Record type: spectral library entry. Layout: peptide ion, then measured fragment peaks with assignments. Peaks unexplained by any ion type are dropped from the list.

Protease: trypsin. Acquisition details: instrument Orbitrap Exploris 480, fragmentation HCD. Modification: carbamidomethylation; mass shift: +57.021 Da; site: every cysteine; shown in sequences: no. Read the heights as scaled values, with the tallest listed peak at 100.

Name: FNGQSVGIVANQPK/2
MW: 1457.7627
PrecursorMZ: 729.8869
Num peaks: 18
101.071 12 imm Q
120.081 52 imm F
129.102 46 y1-H2O
130.086 9 y1-NH3
147.113 24 y1
244.165 22 y2
245.092 8 b2-NH3
262.118 22 b2
319.140 17 b3
557.303 24 y5
656.375 34 y6
720.881 10 parent-H2O²⁺
721.387 16 parent-H2O²⁺ 13C
769.454 12 y7
826.477 100 y8
925.548 26 y9
1012.578 46 y10
1197.655 22 y12
Confidence: almost certain

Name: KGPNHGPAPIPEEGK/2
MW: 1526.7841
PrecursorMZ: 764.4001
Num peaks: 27
129.102 12 y1-H2O
147.112 6 y1
204.134 20 y2
227.102 6 internal PE
315.166 9 y3-H2O
333.176 18 y3
356.146 12 internal PEE
485.266 6 b10²⁺
534.277 15 b5
541.261 9 y5-H2O
559.271 100 y5
591.299 8 b6
662.838 14 b13²⁺
671.839 11 y13²⁺
691.345 7 b14²⁺
700.350 30 y14²⁺
755.392 45 parent-H2O²⁺
755.884 55 parent-NH3²⁺
759.387 16 b8
769.407 13 y7
937.503 8 y9
941.529 15 a10
969.524 96 b10
994.519 16 y10
1131.577 5 y11
1195.619 12 b12
1324.665 14 b13
Confidence: almost certain

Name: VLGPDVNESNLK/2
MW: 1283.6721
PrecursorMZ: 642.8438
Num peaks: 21
127.086 12 internal GP-CO
129.102 53 y1-H2O
147.113 21 y1
155.081 9 internal GP
185.164 76 a2
189.087 10 internal ES-CO
213.087 8 internal PD
213.159 31 b2
217.081 17 internal ES
270.108 21 internal GPD
270.180 9 b3
461.272 12 y4
508.255 55 y9²⁺
536.766 43 y10²⁺
590.316 10 y5
593.308 12 y11²⁺
704.357 44 y6
803.424 23 y7
918.451 26 y8
1015.503 21 y9
1072.525 100 y10
Confidence: almost certain

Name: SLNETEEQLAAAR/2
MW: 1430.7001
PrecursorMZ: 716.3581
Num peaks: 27
173.128 79 a2
175.118 16 y1
201.123 34 b2
216.097 14 internal NE-CO
226.082 11 internal NE-H2O
244.092 32 internal NE
246.155 18 y2
315.165 18 b3
317.192 30 y3
327.129 7 internal NET-H2O
345.139 8 internal NET
388.229 32 y4
444.208 10 b4
501.314 21 y5
607.292 11 y11-H2O²⁺
629.373 26 y6
707.351 6 parent-H2O²⁺
707.849 7 parent-NH3²⁺
758.415 48 y7
869.447 5 y8-H2O
887.456 66 y8
970.495 7 y9-H2O
988.503 100 y9
1099.533 10 y10-H2O
1117.546 39 y10
1214.567 12 y11-NH3
1231.589 45 y11
Confidence: almost certain

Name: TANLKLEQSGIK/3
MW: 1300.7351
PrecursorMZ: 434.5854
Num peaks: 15
101.071 16 imm Q
102.055 23 imm E
129.102 100 y1-H2O
130.086 23 y1-NH3
145.097 64 a2
147.113 40 y1
173.092 25 b2
258.144 9 y5-NH3²⁺
451.768 18 y8²⁺
556.820 11 y10-NH3²⁺
565.334 28 y10²⁺
600.850 23 y11²⁺
661.347 13 y6
774.435 31 y7
902.532 16 y8
Confidence: almost certain